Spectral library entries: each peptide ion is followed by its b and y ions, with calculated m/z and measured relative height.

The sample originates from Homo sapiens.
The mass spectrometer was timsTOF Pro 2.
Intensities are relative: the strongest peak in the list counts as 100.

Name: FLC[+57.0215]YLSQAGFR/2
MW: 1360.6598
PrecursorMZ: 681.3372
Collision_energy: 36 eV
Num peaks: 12
261.160 54 b2
322.187 48 y2
379.209 7 y3
421.190 100 b3
450.246 43 y4
578.305 98 y5
584.254 45 b4
665.337 64 y6
778.421 87 y7
941.484 31 y8
1101.515 76 y9
1214.599 43 y10

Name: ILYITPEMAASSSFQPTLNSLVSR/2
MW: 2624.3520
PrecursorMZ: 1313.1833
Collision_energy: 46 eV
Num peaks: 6
361.219 100 y3
604.370 53 b5
675.378 46 y6
788.462 23 y7
830.466 10 b7
1103.581 24 b10

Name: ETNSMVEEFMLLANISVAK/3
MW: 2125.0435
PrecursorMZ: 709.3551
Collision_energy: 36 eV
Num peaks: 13
404.250 97 y4
432.173 100 b4
517.334 88 y5
530.315 66 y10^2+
631.377 55 y6
662.281 67 b6
702.414 53 y7
791.324 26 b7
815.499 30 y8
920.367 30 b8
928.583 59 y9
1059.623 45 y10
1067.435 73 b9

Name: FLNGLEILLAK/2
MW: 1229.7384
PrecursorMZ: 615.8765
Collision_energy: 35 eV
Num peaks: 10
261.160 73 b2
331.234 72 y3
444.318 61 y4
557.402 100 y5
686.445 98 y6
787.435 86 b7
856.550 44 y8
970.593 60 y9
1013.603 45 b9
1084.640 56 b10

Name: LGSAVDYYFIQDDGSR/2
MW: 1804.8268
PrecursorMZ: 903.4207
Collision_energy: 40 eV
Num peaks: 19
319.172 33 y3
329.182 25 b4
428.250 64 b5
434.199 17 y4
543.277 29 b6
549.226 46 y5
677.285 100 y6
706.341 44 b7
790.369 60 y7
869.404 5 b8
937.437 72 y8
1016.472 30 b9
1100.501 21 y9
1129.556 31 b10
1257.615 38 b11
1263.564 5 y10
1378.591 25 y11
1477.659 16 y12
1692.750 17 y15

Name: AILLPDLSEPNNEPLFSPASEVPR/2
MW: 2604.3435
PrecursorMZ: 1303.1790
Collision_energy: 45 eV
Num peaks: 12
298.213 100 b3
411.297 49 b4
500.283 46 y4
587.315 73 y5
736.460 44 b7
755.405 11 y7
842.437 27 y8
952.535 20 b9
989.505 39 y9
1328.684 79 y12
1406.716 19 b13
1653.823 40 y15

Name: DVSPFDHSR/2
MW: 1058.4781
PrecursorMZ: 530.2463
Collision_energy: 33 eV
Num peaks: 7
399.210 41 y3
514.237 12 y4
661.283 100 b6
661.305 43 y5
758.358 98 y6
798.342 15 b7
845.390 21 y7

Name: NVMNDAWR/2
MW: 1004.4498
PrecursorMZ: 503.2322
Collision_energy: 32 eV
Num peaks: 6
345.159 49 b3
361.198 82 y2
432.235 100 y3
547.262 51 y4
661.305 52 y5
792.346 88 y6